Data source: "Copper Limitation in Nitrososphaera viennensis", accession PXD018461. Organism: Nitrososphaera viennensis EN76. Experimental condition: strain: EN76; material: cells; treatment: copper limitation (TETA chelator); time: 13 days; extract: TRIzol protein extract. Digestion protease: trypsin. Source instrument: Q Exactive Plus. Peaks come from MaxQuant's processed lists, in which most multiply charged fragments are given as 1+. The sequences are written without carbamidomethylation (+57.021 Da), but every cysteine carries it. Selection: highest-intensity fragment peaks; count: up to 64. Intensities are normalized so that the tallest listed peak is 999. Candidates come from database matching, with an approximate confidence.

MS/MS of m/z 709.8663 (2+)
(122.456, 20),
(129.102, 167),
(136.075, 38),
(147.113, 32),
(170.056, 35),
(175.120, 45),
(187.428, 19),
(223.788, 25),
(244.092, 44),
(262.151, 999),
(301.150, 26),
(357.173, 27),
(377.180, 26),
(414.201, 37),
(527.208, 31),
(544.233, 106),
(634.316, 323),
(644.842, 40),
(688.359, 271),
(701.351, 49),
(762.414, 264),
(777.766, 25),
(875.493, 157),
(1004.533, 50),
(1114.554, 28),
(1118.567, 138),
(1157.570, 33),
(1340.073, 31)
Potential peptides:
  (+43.01)-SGLNELKSAVDSR 0.90
Modified residues: carbamylation on the N-terminus
Molecular formula: C57H99N19O23
Calculated mass: 1417.7161 Da
Cleavages seen: 9 of 12
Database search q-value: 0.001
Protein: Uncharacterized protein (NVIE_014250, A0A060HK41)
Position in protein: 234-246
Measured neutral mass: 1417.718 Da
Assigned peaks:
(122.456, 20) "unassigned",
(129.102, 167) "unassigned",
(136.075, 38) "unassigned",
(147.113, 32) "unassigned",
(170.056, 35) "b2-H2O",
(175.120, 45) "y1",
(187.428, 19) "unassigned",
(223.788, 25) "unassigned",
(244.092, 44) "int. NE",
(262.151, 999) "y2",
(301.150, 26) "b3",
(357.173, 27) "int. LNE",
(377.180, 26) "y3",
(414.201, 37) "int. GLNE",
(527.208, 31) "b5-NH3",
(544.233, 106) "b5",
(634.316, 323) "y6",
(644.842, 40) "y12(2+)",
(688.359, 271) "unassigned",
(701.351, 49) "precursor-NH3(2+)",
(762.414, 264) "y7",
(777.766, 25) "unassigned",
(875.493, 157) "y8",
(1004.533, 50) "y9",
(1114.554, 28) "unassigned",
(1118.567, 138) "y10",
(1157.570, 33) "b11",
(1340.073, 31) "unassigned"